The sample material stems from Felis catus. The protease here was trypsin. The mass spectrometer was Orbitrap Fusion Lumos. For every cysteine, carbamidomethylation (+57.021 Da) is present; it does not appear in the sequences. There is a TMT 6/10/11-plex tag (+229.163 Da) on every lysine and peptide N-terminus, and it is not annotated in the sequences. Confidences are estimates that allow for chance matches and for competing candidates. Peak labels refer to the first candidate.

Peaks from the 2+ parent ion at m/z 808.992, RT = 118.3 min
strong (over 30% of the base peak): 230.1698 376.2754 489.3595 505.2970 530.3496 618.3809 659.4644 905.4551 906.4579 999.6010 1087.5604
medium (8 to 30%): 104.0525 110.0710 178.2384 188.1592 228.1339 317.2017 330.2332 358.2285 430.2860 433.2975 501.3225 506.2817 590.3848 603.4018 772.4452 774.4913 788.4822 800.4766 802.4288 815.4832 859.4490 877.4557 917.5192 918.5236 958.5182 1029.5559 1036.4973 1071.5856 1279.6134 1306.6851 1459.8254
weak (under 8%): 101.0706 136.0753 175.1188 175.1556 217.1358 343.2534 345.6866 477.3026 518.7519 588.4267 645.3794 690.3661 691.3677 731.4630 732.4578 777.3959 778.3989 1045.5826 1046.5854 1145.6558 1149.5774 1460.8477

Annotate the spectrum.
376.28 y1 +K
489.36 y2 +L
588.43 y3 +V
659.46 y4 +A
774.49 y5 +N[+0.9840]
999.60 y7 +PQ
358.23 b1 +Q
505.30 b2 +F
618.38 b3 +L
958.52 b6 +PQN[+0.9840]
1029.56 b7 +A
330.23 a1
477.30 a2
590.38 a3
800.48 p-17^2
101.07 imm. Q
230.17 intact tag

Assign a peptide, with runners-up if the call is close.
1) QFLPQN[+0.9840]AVLK - 99%